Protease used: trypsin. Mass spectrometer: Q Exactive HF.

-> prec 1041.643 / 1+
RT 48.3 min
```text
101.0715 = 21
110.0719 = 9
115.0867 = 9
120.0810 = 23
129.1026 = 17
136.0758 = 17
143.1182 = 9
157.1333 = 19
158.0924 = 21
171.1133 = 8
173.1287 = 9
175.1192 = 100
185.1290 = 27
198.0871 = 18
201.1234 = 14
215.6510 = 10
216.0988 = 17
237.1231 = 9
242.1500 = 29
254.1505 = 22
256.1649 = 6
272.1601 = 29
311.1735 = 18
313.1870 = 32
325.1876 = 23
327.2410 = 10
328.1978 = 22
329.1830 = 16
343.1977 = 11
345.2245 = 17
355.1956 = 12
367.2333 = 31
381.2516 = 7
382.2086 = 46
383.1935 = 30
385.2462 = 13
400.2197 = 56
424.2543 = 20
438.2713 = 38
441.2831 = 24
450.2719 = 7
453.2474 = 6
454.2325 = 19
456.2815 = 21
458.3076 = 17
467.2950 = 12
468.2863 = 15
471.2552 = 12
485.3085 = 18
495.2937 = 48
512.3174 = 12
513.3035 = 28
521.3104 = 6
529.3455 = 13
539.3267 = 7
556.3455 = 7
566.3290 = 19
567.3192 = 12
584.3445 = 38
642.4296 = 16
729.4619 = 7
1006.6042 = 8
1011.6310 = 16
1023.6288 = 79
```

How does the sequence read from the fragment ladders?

A neutral mass of 1040.636 Da follows from the precursor at m/z 1041.643 with charge 1+.

Here is the y series, read from the C-terminus and starting from water plus a proton (19.018):
y1 175.1192: +156.1014 = R
y3 345.2245: +170.1053 = a gap that could be A + V, or G + L/I
y4 458.3076: +113.0831 = L/I
y5 529.3455: +71.0379 = A
y6 642.4296: +113.0841 = L/I
y7 729.4619: +87.0323 = S
Interval from the last y ion to the full peptide (MH+): 312.18 = an open gap

b series from the N-terminal end, starting value H+ (1.007):
b2 185.1290: +184.1217 = a gap that could be A + L/I
b3 313.1870: +128.0580 = Q
b4 400.2197: +87.0327 = S
b5 513.3035: +113.0838 = L/I
b6 584.3445: +71.0410 = A

Reading, N- to C-terminus: [184.1217 Da]QSLAL[170.1053 Da]R (unresolved stretches are given as masses). L stands for leucine or isoleucine, which have the same mass.

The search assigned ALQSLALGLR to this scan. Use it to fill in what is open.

AL weighs 184.121, for the gap of 184.1217.
GL weighs 170.106, for the gap of 170.1053.
Whole peptide: calculated 1040.634 Da, measured 1040.636.

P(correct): 0.99
Assigned peaks:
immonium Q	101.0715
int(LG-CO)	143.1182
a2	157.1333
int(LG)	171.1133
int(SL-CO)	173.1287
y1	175.1192
b2	185.1290
int(QS-H2O)	198.0871
int(SL)	201.1234
int(QS)	216.0988
int(LQ)	242.1500
int(SLA-H2O)	254.1505
int(SLA)	272.1601
int(LQS-H2O)	311.1735
b3	313.1870
int(LQS)	329.1830
y3	345.2245
int(SLAL)	385.2462
b4	400.2197
y4	458.3076
a5	485.3085
b5-H2O	495.2937
y5-NH3	512.3174
b5	513.3035
y5	529.3455
a6	556.3455
b6-H2O	566.3290
b6-NH3	567.3192
b6	584.3445
y6	642.4296
y7	729.4619
precursor-H2O	1023.6288